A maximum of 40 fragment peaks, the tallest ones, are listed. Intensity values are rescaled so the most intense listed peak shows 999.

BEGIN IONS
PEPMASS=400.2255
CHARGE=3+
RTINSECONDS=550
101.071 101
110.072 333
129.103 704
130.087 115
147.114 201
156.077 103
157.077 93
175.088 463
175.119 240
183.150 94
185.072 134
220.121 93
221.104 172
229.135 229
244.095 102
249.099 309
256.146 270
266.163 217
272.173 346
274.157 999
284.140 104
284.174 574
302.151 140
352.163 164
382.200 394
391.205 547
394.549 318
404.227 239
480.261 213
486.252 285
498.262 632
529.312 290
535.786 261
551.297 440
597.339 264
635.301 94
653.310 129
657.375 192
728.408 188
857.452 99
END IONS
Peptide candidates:
1) KVNEAQEKPR [0.99]
Formula: C50H87N17O17
Calculated monoisotopic mass: 1197.6466 Da
Precursor error: +6.7 ppm
Explained intensity: 21%
Precursor neutral mass: 1197.655 Da
Peptide ends: one end was not made by the enzyme
Residues the ladder does not order: E7-K8
Assignments:
  101.071 imm(Q)
  175.119 y1
  272.173 y2
  394.549 p-NH3+++
  486.252 y8++
  529.312 y4
  535.786 y9++
  657.375 y5
  728.408 y6
  857.452 y7

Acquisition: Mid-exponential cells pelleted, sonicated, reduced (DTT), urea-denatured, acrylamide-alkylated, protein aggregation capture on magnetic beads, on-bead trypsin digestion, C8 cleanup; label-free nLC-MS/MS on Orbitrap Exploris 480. Protein cleavage by trypsin. Which instrument and fragmentation? Orbitrap Exploris 480 and HCD.